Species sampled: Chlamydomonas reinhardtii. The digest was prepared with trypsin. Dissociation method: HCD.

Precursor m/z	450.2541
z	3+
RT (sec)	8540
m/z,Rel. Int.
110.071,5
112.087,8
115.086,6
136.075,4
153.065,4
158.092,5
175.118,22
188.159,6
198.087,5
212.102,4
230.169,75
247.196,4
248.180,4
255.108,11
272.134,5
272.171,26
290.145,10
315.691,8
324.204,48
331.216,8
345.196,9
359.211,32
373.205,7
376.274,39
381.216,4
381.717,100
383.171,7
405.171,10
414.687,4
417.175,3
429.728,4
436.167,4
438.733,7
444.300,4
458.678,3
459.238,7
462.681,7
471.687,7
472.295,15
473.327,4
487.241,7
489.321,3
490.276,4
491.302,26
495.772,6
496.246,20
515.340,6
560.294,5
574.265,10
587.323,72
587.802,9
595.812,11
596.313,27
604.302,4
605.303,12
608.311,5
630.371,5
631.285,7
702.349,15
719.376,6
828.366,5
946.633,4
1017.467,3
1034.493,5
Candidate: (tmt)-ELDDRDK(tmt) - 0.99
Modified residues: a TMT 6/10/11-plex tag on the N-terminus and a TMT 6/10/11-plex tag on K7
Monoisotopic mass: 1347.7400 Da
Error: +0.4 ppm
Share of listed intensity explained: 59%
Backbone bonds with an ion: 6 of 6
Measured neutral mass: 1347.740 Da
Order taken from the database: none
Fragment assignments: 381.717 is y4++, 230.169 is whole tag, 587.323 is b3, 324.204 is y3++, 376.274 is y1, 359.211 is b1, 491.302 is y2, 472.295 is b2, 702.349 is b4, 315.691 is y3-NH3++, 331.216 is a1, 112.087 is imm. R-NH3, 487.241 is b6++, 373.205 is y4-NH3++, 495.772 is y6++, 272.134 is internal DR, 630.371 is y3-NH3, 444.300 is a2, 429.728 is b5++